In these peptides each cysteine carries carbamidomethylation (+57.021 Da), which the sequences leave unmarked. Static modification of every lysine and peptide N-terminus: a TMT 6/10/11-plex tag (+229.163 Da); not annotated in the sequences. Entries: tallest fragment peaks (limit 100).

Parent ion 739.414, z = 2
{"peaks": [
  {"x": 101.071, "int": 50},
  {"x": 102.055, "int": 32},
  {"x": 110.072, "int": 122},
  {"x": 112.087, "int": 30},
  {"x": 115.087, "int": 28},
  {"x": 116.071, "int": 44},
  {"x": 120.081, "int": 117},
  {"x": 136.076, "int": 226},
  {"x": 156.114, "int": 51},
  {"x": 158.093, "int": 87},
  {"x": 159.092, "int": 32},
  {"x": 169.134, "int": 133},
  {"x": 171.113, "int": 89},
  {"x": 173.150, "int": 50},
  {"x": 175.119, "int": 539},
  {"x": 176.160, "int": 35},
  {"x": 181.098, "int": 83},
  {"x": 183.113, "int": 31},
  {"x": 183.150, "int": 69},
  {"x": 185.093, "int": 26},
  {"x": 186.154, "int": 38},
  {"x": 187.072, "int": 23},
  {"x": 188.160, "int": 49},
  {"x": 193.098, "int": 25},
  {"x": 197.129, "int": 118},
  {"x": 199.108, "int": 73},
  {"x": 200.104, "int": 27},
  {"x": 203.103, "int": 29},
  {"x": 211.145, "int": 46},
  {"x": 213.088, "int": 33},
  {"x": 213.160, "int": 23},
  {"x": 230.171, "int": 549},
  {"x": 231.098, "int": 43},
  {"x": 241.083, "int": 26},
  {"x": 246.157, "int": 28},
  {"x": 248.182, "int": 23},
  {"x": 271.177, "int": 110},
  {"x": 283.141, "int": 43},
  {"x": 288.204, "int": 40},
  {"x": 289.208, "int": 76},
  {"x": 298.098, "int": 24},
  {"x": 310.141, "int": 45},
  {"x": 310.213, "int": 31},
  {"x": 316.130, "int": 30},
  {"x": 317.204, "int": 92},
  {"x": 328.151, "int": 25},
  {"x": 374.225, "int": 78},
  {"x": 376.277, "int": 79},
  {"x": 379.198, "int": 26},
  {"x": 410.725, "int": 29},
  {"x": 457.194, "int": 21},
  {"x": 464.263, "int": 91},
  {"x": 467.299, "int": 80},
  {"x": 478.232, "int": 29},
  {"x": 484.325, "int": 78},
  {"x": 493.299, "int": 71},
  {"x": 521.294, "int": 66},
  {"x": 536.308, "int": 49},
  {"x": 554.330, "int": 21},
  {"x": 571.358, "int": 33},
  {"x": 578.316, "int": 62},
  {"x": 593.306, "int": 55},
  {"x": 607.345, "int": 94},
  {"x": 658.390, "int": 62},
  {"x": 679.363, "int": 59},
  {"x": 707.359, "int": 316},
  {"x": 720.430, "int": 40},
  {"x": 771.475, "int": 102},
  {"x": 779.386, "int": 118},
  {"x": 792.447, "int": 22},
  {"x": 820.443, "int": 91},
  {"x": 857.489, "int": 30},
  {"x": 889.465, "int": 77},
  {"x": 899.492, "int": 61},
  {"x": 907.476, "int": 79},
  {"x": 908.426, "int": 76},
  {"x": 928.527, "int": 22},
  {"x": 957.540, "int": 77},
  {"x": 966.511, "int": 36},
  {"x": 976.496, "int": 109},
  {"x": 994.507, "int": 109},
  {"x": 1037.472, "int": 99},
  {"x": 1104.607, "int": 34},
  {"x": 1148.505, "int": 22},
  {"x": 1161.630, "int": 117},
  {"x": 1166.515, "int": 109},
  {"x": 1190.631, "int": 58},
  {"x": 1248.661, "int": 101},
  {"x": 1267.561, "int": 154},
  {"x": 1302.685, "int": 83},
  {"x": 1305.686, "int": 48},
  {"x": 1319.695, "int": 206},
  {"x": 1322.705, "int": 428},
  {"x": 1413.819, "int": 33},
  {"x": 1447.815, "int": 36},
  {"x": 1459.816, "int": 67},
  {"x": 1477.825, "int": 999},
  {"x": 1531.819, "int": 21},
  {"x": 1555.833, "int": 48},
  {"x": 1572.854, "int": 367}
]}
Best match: SGFGEISSPVIR, probability 99%
PTMs: only the fixed ones; Molecular formula: C63[13C]4H109N16[15N]O20; Calculated mass: 1476.8139 Da; Bonds covered: 10 of 11; Source protein: Nuclear pore complex protein Nup107 (NUP107, P57740); Order not fixed by the main ion series: P9-V10
Ion assignments: {"imm(E)": 102.055, "imm(R-NH3)": 112.087, "imm(F)": 120.081, "y1-NH3": 158.093, "y1": 175.119, "cleaved tag": 230.171, "y2-NH3": 271.177, "y2": 288.204, "a1": 289.208, "internal PVI": 310.213, "b1": 317.204, "b2": 374.225, "y4-NH3": 467.299, "y4": 484.325, "a3": 493.299, "b3": 521.294, "y5-NH3": 554.330, "y5": 571.358, "b4": 578.316, "y6": 658.390, "a5": 679.363, "b5": 707.359, "y7": 771.475, "a6": 792.447, "b6": 820.443, "b7-H2O": 889.465, "b7": 907.476, "y9": 957.540, "a8": 966.511, "b8-H2O": 976.496, "b8": 994.507, "y10": 1104.607, "y11": 1161.630, "b10": 1190.631, "p": 1477.825}

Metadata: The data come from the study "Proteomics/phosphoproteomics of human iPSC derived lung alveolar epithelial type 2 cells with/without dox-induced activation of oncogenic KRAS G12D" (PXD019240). Material from Homo sapiens was analysed. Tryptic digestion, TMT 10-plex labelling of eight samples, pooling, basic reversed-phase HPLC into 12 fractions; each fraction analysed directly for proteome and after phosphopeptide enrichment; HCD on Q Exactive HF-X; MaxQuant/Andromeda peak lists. Experimental condition: strain: iPSC line with NKX2-1 GFP and SFTPC tdTomato reporters; material: iPSC-derived alveolar epithelial type 2 cells; genotype: doxycycline-inducible KRAS G12D in AAVS1; extract: whole proteome; tmt mix: doxycycline vs vehicle. Protease used: trypsin. The instrument in this experiment was Q Exactive HF-X. Fragment m/z values are singly charged equivalents where a charge could be assigned, and as recorded otherwise.